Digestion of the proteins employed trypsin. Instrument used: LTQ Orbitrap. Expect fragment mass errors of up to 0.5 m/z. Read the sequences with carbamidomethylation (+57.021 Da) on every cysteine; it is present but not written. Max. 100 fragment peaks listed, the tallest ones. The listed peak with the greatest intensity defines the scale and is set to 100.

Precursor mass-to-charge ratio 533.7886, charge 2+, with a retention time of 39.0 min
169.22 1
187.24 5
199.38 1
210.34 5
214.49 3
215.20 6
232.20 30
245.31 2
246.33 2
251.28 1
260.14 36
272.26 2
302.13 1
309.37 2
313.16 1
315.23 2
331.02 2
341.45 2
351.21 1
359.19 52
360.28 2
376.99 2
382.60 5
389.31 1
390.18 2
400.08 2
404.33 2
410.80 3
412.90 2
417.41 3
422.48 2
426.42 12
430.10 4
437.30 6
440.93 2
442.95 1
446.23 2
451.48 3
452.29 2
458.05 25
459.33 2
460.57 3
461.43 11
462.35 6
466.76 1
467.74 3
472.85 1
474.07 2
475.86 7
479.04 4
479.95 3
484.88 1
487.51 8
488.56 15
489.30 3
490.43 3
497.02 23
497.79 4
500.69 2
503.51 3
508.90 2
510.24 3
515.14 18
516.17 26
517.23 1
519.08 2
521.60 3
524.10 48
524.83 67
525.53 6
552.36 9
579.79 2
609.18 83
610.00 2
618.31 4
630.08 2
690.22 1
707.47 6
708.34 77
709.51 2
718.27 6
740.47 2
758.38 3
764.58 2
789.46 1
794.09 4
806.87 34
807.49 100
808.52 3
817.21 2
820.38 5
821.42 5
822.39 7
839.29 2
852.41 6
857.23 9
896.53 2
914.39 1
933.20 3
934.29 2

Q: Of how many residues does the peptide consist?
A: The peptide has 11 residues.

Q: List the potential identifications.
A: CVVVGDGAVGK[Label:13C(6)]
Probability correct: 99%

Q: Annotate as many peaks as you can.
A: 232.20 (a2); 260.14 (b2); 359.19 (b3); 360.28 (b3 iso1); 437.30 (y5); 458.05 (b4); 497.02 (b5-H2O); 515.14 (b5); 524.83 (parent-H2O++); 552.36 (y6); 609.18 (y7); 610.00 (y7 iso1); 708.34 (y8); 709.51 (y8 iso1); 758.38 (b8); 807.49 (y9); 808.52 (y9 iso1); 857.23 (b9)